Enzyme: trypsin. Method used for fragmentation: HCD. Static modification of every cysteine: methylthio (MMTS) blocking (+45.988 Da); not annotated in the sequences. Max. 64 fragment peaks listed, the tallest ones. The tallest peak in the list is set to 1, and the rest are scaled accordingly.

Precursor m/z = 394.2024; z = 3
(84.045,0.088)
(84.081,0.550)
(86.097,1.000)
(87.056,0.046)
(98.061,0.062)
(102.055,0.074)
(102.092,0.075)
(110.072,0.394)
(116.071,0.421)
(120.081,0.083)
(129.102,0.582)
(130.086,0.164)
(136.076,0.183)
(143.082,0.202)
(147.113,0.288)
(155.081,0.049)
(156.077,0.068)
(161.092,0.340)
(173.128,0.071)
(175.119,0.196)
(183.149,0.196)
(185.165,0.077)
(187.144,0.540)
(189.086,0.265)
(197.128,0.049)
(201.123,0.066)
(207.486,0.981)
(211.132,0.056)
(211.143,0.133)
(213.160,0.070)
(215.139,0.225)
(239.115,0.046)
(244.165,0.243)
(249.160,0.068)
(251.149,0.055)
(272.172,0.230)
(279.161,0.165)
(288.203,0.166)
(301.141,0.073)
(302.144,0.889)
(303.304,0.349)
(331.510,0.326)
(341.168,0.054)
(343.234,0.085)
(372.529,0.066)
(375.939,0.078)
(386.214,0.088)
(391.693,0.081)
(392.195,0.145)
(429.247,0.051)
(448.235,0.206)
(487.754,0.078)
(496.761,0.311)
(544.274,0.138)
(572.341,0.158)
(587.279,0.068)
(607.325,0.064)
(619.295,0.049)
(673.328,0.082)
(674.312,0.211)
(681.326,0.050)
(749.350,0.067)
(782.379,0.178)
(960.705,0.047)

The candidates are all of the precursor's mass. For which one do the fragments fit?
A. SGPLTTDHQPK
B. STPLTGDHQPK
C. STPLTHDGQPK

C, sequence STPLTHDGQPK. Matched b and y ions by option: 2 for A, 9 for B and 11 for C.

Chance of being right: 0.99
Marked peaks:
84.045 → Imm-Q-NH3
84.081 → Imm-K-NH3
86.097 → Imm-L/I
110.072 → Imm-H
129.102 → y1-H2O
130.086 → y1-NH3
147.113 → y1
161.092 → a2
189.086 → b2
244.165 → y2
331.510 → y9+++
341.168 → y6++
391.693 → y7++
429.247 → y4
448.235 → y8++
487.754 → y9-H2O++
496.761 → y9++
544.274 → y5
681.326 → y6
782.379 → y7